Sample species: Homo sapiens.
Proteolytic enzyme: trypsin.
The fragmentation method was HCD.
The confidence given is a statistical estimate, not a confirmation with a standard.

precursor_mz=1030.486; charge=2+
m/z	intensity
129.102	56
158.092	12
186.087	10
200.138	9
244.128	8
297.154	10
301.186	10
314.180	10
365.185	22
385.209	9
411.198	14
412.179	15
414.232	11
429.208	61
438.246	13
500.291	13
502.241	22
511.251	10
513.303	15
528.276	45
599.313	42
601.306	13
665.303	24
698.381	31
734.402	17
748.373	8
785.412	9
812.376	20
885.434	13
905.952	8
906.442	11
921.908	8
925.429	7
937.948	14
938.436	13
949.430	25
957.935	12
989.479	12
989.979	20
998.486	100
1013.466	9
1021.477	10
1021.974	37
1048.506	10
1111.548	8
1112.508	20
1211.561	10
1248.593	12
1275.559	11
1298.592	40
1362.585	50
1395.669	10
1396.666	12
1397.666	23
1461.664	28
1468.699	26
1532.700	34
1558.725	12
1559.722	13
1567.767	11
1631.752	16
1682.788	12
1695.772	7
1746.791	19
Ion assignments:
365.185	y3
502.241	y4
665.303	y5
812.376	y6
949.430	y7
1112.508	y8
1275.559	y9
1362.585	y10
1461.664	y11
1532.700	y12
1631.752	y13
1746.791	y14
937.948	y15(2+)
186.087	b2
314.180	b3
429.208	b4
528.276	b5
599.313	b6
698.381	b7
785.412	b8
1111.548	b10
1248.593	b11
1395.669	b12
1558.725	b13
1695.772	b14
921.908	b15(2+)
129.102	y1-18
200.138	y2-18
301.186	y3-64
438.246	y4-64
601.306	y5-64
748.373	y6-64
885.434	y7-64
1211.561	y9-64
1298.592	y10-64
1397.666	y11-64
1468.699	y12-64
1567.767	y13-64
1682.788	y14-64
905.952	y15-64(2+)
297.154	b3-17
411.198	b4-18
412.179	b4-17
511.251	b5-17
158.092	a2
998.486	prec-64(2+)
1021.477	prec-18(2+)
1021.974	prec-17(2+)
244.128	int KD
385.209	int DVAV
414.232	int AKDV
1396.666	b12 isotope
1559.722	b13 isotope
Proposed sequence: NAKDVAVSYYHFYHM[Oxidation]AK - high
Monoisotopic mass: 2058.9622 Da
Cleavages seen: 14 of 16
Order not fixed by the main ion series: N1-A2, A16-K17